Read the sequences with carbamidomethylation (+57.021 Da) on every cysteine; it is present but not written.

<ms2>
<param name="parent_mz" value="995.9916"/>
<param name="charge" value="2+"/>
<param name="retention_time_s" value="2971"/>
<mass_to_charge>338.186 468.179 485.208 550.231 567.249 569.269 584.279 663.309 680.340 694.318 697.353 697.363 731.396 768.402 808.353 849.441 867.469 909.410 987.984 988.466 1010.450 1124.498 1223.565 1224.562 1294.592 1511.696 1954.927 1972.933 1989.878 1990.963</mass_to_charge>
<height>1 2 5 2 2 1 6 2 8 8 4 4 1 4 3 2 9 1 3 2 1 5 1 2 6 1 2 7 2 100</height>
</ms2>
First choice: ANNNAVIAVNTTNPDGSYR (confidence 0.99)
Mods: none | Elemental formula: C82H131N27O31 | Error: +9.1 ppm | Share of listed intensity explained: 85% | Backbone bonds with an ion: 10 of 18 | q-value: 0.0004 | Protein match: Tail fiber protein (A0A6M4B7C7) | Precursor neutral mass: 1989.969 Da | Order not fixed by the main ion series: A1-A5, P14-S17, Y18-R19
Ion assignments: 338.186 y2; 694.318 y6; 808.353 y7; 909.410 y8; 1010.450 y9; 1124.498 y10; 1223.565 y11; 1294.592 y12; 485.208 b5; 584.279 b6; 697.363 b7; 768.402 b8; 867.469 b9; 468.179 b5-NH3; 567.249 b6-NH3; 680.340 b7-NH3; 1990.963 parent; 1224.562 y11 M+1

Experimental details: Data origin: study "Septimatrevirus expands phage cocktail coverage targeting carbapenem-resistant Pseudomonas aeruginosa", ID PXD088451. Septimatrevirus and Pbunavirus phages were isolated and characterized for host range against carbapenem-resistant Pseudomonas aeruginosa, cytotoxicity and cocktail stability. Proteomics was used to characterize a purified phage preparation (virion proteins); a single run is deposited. The proteins underwent trypsin digestion. Spectrometer: timsTOF HT.